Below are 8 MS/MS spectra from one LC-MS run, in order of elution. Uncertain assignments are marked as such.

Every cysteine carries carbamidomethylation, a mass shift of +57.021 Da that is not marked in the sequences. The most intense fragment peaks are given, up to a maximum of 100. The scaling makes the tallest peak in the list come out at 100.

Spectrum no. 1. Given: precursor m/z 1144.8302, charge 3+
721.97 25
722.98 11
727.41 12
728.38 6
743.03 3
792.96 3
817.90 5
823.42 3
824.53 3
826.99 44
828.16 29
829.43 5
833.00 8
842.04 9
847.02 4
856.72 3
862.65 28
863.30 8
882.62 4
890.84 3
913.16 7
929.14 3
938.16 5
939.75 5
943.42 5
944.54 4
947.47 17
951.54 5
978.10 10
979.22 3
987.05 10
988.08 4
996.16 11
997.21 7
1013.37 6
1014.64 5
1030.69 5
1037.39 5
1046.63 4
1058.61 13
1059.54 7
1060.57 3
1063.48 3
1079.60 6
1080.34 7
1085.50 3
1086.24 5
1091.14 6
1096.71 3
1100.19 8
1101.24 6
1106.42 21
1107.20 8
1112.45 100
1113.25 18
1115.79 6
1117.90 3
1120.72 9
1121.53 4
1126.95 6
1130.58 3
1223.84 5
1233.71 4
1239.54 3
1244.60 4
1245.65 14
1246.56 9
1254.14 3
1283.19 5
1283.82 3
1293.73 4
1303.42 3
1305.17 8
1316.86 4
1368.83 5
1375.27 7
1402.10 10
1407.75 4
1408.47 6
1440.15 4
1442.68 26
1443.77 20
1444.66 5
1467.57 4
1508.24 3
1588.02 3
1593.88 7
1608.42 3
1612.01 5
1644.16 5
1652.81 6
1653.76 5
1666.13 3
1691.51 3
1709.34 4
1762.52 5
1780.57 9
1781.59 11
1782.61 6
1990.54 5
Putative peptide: LDGET(ph)ASDSES(ph)RAETAPLPTSVDDTPEVLNR - doubtful, 30%; alternatively LDGETAS(ph)DSES(ph)RAETAPLPTSVDDTPEVLNR - doubtful, 25%; alternatively LDGET(ph)ASDS(ph)ESRAETAPLPTSVDDTPEVLNR - doubtful, 20%; alternatively LDGETAS(ph)DS(ph)ESRAETAPLPTSVDDTPEVLNR - doubtful, 15%
Same sequence; the site is what is uncertain.
What each peak is (best match): 721.97 y13 2+ or y20-H2O 3+, 727.41 y6, 728.38 y6 isotope, 826.99 y15 2+, 842.04 b16-H3PO4 2+, 862.65 y16 2+, 943.42 y8, 944.54 y8 isotope, 987.05 b18-H2O 2+, 996.16 b18 2+, 1058.61 y9, 1059.54 y9 isotope, 1091.14 y20 2+, 1112.45 parent-H3PO4 3+, 1233.71 y23-H3PO4 2+, 1244.60 y11, 1245.65 b23 2+, 1254.14 b24-H3PO4 2+, 1402.10 b26 2+, 1408.47 b12, 1442.68 y13, 1443.77 y13 isotope, 1608.42 b14, 1652.81 y15, 1653.76 y15 isotope, 1691.51 b15-H2O, 1780.57 b16, 1781.59 b16 isotope

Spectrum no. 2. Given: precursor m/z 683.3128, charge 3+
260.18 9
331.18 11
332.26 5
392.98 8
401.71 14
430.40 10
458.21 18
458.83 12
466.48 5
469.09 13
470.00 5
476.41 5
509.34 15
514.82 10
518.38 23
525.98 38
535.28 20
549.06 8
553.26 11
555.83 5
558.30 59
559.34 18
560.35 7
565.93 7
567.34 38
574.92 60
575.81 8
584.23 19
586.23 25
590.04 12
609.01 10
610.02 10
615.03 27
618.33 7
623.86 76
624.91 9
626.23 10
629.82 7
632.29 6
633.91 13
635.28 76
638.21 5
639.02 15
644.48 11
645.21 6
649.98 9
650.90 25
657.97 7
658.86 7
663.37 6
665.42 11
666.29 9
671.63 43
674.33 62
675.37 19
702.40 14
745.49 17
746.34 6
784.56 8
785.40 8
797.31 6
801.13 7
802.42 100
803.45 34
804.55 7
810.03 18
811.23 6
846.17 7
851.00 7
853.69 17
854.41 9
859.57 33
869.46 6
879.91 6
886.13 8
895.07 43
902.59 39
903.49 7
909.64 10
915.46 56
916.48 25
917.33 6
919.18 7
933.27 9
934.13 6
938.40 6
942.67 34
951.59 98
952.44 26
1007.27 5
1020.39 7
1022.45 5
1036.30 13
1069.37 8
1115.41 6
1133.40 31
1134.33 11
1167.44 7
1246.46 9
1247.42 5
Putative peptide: KET(ph)S(ph)PETSLIQDEVALK - leaning, 75%; alternatively KETS(ph)PET(ph)SLIQDEVALK - doubtful, 10%; alternatively KETS(ph)PETS(ph)LIQDEVALK - doubtful, 5%
Same sequence; the site is what is uncertain.
What each peak is (best match): 260.18 y2, 331.18 y3, 401.71 y7 2+, 430.40 y4, 458.21 y8 2+, 514.82 y9 2+, 518.38 b9-H3PO4 2+, 558.30 y10 2+, 567.34 b9 2+, 574.92 b10-H3PO4 2+, 609.01 y11 2+, 623.86 b10 2+, 639.02 b11-H3PO4 2+, 650.90 parent-H3PO4 3+, 674.33 y6, 675.37 y6 isotope, 745.49 b12 2+, 785.40 y7-NH3, 802.42 y7, 803.45 y7 isotope, 810.03 b13 2+, 846.17 b15-H3PO4 2+, 859.57 b14 2+, 895.07 b15 2+, 902.59 b16-H3PO4 2+, 915.46 y8, 916.48 y8 isotope, 933.27 b7, 934.13 b7 isotope, 951.59 b16 2+, 1020.39 b8, 1133.40 b9, 1134.33 b9 isotope, 1246.46 b10, 1247.42 b10 isotope

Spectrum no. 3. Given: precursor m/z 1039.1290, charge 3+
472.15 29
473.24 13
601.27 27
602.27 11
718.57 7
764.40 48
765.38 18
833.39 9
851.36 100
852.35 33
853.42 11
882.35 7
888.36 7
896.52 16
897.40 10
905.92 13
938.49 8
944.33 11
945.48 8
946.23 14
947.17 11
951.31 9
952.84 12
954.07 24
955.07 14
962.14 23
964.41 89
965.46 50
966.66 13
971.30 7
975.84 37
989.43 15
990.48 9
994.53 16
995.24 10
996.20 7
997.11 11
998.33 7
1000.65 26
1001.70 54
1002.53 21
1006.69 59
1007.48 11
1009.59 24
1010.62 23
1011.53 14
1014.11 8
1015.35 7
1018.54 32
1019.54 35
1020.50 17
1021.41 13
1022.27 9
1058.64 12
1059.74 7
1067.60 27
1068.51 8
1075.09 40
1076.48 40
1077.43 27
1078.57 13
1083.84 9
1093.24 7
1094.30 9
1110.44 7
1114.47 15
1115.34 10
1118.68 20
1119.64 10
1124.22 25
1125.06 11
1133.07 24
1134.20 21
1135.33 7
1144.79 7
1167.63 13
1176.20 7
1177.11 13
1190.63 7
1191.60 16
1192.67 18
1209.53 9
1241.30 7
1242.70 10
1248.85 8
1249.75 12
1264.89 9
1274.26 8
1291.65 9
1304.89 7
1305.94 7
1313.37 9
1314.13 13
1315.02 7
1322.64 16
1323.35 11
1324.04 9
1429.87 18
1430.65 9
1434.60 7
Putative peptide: EQSEQETS(ph)DPERGQEDLILSYEPVTR - tentative, 55%; alternatively EQS(ph)EQETSDPERGQEDLILSYEPVTR - doubtful, 25%; alternatively EQSEQET(ph)SDPERGQEDLILSYEPVTR - doubtful, 20%
Same sequence; the site is what is uncertain.
What each peak is (best match): 472.15 y4, 601.27 y5, 764.40 y6, 765.38 y6 isotope, 851.36 y7, 852.35 y7 isotope, 888.36 y15 2+, 905.92 b15 2+, 952.84 y16 2+, 964.41 y8, 965.46 y8 isotope, 1001.70 y17 2+, 1006.69 parent-H3PO4 3+, 1019.54 b17 2+, 1076.48 b18 2+, 1133.07 b19 2+, 1190.63 y10, 1322.64 b22 2+, 1323.35 b11-NH3, 1434.60 y12

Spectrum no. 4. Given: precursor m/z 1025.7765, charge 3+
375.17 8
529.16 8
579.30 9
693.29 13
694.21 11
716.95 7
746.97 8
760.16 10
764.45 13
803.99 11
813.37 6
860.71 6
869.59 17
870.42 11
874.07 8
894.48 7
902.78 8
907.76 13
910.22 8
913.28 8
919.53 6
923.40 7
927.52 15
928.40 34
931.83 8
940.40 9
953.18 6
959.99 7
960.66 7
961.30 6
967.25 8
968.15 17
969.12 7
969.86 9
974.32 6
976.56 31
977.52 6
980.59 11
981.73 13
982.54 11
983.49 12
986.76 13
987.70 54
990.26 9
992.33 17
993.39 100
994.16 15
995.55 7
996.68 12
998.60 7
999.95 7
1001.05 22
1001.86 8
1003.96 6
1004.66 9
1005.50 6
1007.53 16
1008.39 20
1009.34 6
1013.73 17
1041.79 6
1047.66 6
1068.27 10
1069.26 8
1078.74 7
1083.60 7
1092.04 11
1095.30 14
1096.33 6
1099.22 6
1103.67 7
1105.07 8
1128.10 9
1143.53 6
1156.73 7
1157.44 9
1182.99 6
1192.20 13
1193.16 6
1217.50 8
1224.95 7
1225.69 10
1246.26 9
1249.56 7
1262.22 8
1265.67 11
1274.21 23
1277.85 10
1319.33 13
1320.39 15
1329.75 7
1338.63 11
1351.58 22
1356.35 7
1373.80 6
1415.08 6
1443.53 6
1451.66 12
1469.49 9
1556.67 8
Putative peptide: ESLAQGPDAATADELSSLGS(ph)DSEANGFAER - tentative, 45%; alternatively ESLAQGPDAATADELSS(ph)LGSDSEANGFAER - doubtful, 30%; alternatively ESLAQGPDAATADELSSLGSDS(ph)EANGFAER - doubtful, 15%; alternatively ESLAQGPDAATADELS(ph)SLGSDSEANGFAER - doubtful, 5%
Same sequence; the site is what is uncertain.
What each peak is (best match): 375.17 y3, 529.16 b5, 579.30 y5, 693.29 y6, 716.95 y13 2+, 764.45 y7, 803.99 y15 2+, 813.37 b17-H2O 2+, 907.76 b19 2+, 923.40 b10-NH3, 940.40 b10, 980.59 y9, 993.39 parent-H3PO4 3+, 1068.27 y20 2+, 1092.04 b22 2+, 1095.30 y10, 1096.33 y10 isotope, 1156.73 b23 2+, 1182.99 b24-H2O 2+, 1192.20 b24 2+, 1224.95 y25-H3PO4 2+, 1274.21 y25 2+, 1277.85 b26 2+, 1319.33 y12, 1373.80 y27 2+, 1469.49 b15, 1556.67 b16

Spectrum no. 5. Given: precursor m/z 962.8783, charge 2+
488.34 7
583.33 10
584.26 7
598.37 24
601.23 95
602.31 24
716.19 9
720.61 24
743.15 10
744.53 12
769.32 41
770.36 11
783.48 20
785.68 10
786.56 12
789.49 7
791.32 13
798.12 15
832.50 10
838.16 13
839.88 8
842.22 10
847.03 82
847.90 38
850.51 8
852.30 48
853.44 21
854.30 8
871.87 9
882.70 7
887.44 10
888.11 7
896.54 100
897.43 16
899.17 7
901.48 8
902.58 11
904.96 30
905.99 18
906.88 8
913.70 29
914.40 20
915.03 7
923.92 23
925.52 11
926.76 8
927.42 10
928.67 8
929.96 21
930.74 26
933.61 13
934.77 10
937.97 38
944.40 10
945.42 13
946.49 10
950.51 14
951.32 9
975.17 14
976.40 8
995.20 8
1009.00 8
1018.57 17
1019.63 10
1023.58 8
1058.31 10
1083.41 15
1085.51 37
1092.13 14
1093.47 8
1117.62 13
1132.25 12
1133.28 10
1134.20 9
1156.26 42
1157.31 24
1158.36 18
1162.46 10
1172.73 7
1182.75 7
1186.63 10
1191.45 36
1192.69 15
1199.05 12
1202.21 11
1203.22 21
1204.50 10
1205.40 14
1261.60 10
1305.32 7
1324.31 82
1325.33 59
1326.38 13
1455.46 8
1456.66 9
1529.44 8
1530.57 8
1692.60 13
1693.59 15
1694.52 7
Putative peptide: ILDQMPAT(ph)PSS(ph)PMYVD - fairly confident, 90%; alternatively ILDQMPATPS(ph)S(ph)PMYVD - doubtful, 5%
Same sequence; the site is what is uncertain.
Elemental formula: C77H123N17O32P2S2
Matched intensity: 33%
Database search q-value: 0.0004
Order not fixed by the main ion series: I1-Q4, P6-A7, P9-S10, S11-M13, V15-D16
What each peak is (best match): 583.33 b5-H2O, 601.23 b5, 602.31 b5 isotope, 769.32 b7, 770.36 b7 isotope, 791.32 y6, 852.30 b8-H3PO4, 853.44 b8-H3PO4 isotope, 950.51 b8, 951.32 b8 isotope, 975.17 y8, 1058.31 y9-H3PO4, 1156.26 y9, 1157.31 y9 isotope, 1324.31 y11, 1325.33 y11 isotope, 1455.46 y12, 1456.66 y12 isotope, 1529.44 b13, 1530.57 b13 isotope, 1692.60 b14, 1693.59 b15-H3PO4, 1694.52 b15-H3PO4 isotope

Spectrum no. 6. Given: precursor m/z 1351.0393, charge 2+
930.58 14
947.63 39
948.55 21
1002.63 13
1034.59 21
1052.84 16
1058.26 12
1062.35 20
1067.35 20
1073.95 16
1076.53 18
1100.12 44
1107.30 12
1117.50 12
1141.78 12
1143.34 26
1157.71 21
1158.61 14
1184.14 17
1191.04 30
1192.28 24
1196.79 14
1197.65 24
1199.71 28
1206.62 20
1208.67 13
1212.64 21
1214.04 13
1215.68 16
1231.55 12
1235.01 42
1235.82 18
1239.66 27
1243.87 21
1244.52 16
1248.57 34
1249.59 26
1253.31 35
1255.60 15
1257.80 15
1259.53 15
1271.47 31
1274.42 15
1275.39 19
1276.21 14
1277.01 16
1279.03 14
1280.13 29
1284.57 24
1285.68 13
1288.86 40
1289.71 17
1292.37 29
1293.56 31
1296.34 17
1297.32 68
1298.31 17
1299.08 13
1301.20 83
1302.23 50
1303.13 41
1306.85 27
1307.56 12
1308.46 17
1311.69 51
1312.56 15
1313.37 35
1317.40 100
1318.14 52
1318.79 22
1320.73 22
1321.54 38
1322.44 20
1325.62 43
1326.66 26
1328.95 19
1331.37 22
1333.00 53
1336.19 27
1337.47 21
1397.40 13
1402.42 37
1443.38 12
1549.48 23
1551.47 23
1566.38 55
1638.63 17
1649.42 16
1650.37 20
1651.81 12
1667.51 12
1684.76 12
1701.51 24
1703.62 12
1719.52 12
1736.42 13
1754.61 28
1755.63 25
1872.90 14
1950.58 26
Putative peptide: DKEET(ph)EGNES(ph)SEATSPVNAIYSLA - tentative, 40%; alternatively DKEETEGNES(ph)S(ph)EATSPVNAIYSLA - doubtful, 25%; alternatively DKEET(ph)EGNESS(ph)EATSPVNAIYSLA - doubtful, 15%
Same sequence; the site is what is uncertain.
What each peak is (best match): 947.63 y9, 948.55 y9 isotope, 1034.59 y10, 1206.62 y12, 1293.56 y23 2+, 1397.40 b12-H3PO4, 1549.48 b13-NH3, 1566.38 b13, 1667.51 b14, 1754.61 b15, 1755.63 b15 isotope, 1950.58 b17

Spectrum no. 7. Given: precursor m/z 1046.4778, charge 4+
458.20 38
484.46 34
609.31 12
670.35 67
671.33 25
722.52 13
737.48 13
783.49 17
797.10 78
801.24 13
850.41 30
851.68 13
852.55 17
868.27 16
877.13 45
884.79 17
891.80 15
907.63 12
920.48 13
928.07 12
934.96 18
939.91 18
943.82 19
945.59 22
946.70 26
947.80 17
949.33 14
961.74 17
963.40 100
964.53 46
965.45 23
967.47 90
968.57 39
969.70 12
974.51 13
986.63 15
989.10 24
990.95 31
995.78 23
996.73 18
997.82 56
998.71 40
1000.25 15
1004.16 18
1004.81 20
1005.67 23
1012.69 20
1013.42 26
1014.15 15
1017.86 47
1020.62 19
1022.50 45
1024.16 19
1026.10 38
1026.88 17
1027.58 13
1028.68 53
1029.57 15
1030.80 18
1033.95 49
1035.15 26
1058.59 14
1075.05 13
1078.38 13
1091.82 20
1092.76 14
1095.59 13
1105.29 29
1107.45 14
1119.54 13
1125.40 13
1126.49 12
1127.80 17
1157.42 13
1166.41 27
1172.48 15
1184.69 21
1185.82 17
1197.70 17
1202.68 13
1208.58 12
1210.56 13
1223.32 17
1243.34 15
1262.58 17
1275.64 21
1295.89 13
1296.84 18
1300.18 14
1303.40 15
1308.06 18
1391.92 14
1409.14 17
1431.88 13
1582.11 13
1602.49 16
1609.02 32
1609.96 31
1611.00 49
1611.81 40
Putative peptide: QILPTPSLIPT(ph)IQEEEDSDEDCPQGSQQPSLPDPVSR - tentative, 50%; alternatively QILPTPSLIPTIQEEEDS(ph)DEDCPQGSQQPSLPDPVSR - doubtful, 20%; alternatively QILPT(ph)PSLIPTIQEEEDSDEDCPQGSQQPSLPDPVSR - doubtful, 10%; alternatively QILPTPS(ph)LIPTIQEEEDSDEDCPQGSQQPSLPDPVSR - doubtful, 5%
Same sequence; the site is what is uncertain.
What each peak is (best match): 458.20 y4, 484.46 y9 2+, 670.35 y6, 671.33 y6 isotope, 783.49 y7, 797.10 y15 2+, 850.41 b8, 877.13 y16 2+, 963.40 b9, 964.53 b9 isotope, 967.47 y9, 968.57 y9 isotope, 1027.58 b18-H2O 2+, 1095.59 y10, 1157.42 y21 2+, 1431.88 b26-H3PO4 2+, 1609.02 b28 2+, 1611.00 y28 2+

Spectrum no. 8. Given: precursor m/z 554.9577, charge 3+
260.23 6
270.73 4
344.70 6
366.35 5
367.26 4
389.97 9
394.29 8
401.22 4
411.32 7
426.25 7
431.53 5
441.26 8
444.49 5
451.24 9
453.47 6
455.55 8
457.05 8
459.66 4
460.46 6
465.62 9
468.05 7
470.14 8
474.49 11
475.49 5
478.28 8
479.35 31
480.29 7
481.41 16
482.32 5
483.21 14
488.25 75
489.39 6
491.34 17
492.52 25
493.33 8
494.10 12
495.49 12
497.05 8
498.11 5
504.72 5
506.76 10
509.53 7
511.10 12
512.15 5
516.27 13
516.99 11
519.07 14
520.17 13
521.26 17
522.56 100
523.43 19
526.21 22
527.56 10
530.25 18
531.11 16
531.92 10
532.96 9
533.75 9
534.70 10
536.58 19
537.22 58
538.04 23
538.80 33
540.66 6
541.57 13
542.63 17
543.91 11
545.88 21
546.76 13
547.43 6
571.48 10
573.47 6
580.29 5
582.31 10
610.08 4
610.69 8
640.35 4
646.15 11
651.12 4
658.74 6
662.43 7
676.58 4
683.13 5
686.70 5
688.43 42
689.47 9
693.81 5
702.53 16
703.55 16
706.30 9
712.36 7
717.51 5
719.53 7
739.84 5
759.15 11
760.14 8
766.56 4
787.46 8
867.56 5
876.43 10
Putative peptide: EEPILT(ph)LVDEAIIK - confident, 99%
Elemental formula: C72H124N15O27P
Matched intensity: 31%
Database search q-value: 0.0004
Order not fixed by the main ion series: E1-L5, T6-L7, E10-I12, I13-K14
What each peak is: 260.23 y2, 389.97 b7-H3PO4 2+, 394.29 y7 2+, 451.24 b4-H2O or y8 2+, 479.35 b8-H2O 2+, 488.25 b8 2+, 522.56 parent-H3PO4 3+, 541.57 y9 2+, 545.88 b9 2+, 573.47 y5, 582.31 b5, 688.43 y6, 689.47 y6 isotope, 702.53 b12 2+, 787.46 y7, 876.43 b7

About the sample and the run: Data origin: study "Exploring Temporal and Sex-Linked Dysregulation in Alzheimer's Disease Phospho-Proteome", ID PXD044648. Origin (species): Mus musculus. Conditions of this sample: material: hippocampus; time: 9 months of age; extract: TiO2-enriched phosphopeptides. The enzyme used for digestion was trypsin. Tandem mass spectra were obtained on LTQ Orbitrap Elite by means of CID fragmentation. Fragment masses are of low resolution, good to about 0.5 m/z.